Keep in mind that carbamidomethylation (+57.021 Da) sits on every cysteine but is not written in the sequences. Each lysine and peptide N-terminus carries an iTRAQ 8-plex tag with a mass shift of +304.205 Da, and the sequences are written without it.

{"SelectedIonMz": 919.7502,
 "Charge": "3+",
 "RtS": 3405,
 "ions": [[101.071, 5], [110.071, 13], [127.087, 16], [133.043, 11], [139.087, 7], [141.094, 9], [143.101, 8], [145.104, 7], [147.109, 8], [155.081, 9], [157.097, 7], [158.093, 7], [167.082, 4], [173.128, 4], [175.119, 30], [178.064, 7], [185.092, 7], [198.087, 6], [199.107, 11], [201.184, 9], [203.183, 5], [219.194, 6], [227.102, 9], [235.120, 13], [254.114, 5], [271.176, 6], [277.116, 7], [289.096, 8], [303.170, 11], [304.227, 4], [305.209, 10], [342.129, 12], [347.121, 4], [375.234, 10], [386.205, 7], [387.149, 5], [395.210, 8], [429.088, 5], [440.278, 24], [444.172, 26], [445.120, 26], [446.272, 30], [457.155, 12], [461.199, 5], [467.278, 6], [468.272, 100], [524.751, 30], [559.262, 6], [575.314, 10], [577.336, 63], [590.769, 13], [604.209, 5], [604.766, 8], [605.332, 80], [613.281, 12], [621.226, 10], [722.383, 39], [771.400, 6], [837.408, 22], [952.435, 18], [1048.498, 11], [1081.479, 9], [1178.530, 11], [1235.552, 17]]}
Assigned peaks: 175.12 = y(1); 375.23 = y(3); 446.27 = y(4); 575.31 = y(5); 722.38 = y(6); 837.41 = y(7); 952.44 = y(8); 1081.48 = y(9); 1178.53 = y(10); 1235.55 = y(11); 468.27 = b(1); 605.33 = b(2); 303.17 = b(2)++; 395.21 = b(4)++; 1048.50 = b(7); 524.75 = b(7)++; 604.77 = b(8)++; 158.09 = y(1)-NH3; 271.18 = y(2)-NH3; 771.40 = b(4)-H2O; 386.21 = b(4)-H2O++; 440.28 = a(1); 577.34 = a(2); 127.09 = internal GP-CO; 155.08 = internal GP; 157.10 = internal VG; 167.08 = internal PS-H2O; 185.09 = internal PS; 199.11 = internal PE-CO; 227.10 = internal PE; 235.12 = internal HP; 277.12 = internal FE; 289.10 = internal CQ; 342.13 = internal PED; 347.12 = internal SSGD; 444.17 = internal PSSGD; 457.16 = internal PEDD; 604.21 = internal PSSGDC; 101.07 = imm(Q); 110.07 = imm(H); 133.04 = imm(C(cam)); 305.21 = intact tag
Assignment: YHPSSGDCQSVGPEDDFEASLR
How sure: very high
Not ruled out: none
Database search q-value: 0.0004; From protein: Adaptor-related protein complex 1 associated regulatory protein (Ap1ar, F1M9P0); Measured neutral mass: 2756.229 Da

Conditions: In terms of species, the sample is from Rattus rattus. Proteins digested, iTRAQ 8-plex labelled, pooled, fractionated by liquid chromatography (fractions each run separately), analysed by LC-MS/MS on LTQ Orbitrap Velos. The sample: material: INS-1E insulinoma cells; strain: INS-1E. The protein sample was treated with trypsin for digestion. Spectra were recorded on LTQ Orbitrap Velos using HCD fragmentation.